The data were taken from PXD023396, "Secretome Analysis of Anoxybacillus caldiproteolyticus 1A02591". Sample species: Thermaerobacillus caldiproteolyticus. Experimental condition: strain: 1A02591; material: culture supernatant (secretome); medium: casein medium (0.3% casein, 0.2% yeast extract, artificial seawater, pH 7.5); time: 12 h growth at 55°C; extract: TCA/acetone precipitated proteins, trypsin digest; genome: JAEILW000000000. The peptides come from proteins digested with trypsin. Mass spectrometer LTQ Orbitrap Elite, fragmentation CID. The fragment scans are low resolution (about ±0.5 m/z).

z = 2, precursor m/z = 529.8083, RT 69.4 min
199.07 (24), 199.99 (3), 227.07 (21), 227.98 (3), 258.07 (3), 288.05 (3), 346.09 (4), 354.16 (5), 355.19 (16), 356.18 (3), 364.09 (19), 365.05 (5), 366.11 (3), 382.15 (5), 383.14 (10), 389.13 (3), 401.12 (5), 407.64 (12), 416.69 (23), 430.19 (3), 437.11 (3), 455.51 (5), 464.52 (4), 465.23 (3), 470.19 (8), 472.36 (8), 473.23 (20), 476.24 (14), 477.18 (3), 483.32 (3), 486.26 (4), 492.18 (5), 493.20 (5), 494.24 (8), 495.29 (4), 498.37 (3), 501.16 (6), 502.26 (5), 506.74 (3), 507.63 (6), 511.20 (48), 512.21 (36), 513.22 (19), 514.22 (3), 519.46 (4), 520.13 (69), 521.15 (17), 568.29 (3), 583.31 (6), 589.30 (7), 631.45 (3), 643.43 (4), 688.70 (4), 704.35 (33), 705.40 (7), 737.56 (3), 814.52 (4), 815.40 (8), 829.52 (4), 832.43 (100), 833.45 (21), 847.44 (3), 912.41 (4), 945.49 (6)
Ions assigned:
389.13	y3 +LEK
476.24	y4 +S
589.30	y5 +I
704.35	y6 +D
832.43	y7 +Q
416.69	y7^2
945.49	y8 +L
473.23	y8^2
227.07	b2 +LL
355.19	b3 +Q
470.19	b4 +D
583.31	b5 +I
912.41	b8 +SLE
258.07	y2-18
815.40	y7-17
407.64	y7-18^2
199.07	a2
356.18	b3 13C
477.18	y4 13C
705.40	y6 13C
833.45	y7 13C
First choice: LLQDISLEK
ID confidence: 99%
Modified residues: none; Bonds covered: 7 of 8; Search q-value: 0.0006; Protein's organism: Thermaerobacillus caldiproteolyticus; Precursor neutral mass: 1057.602 Da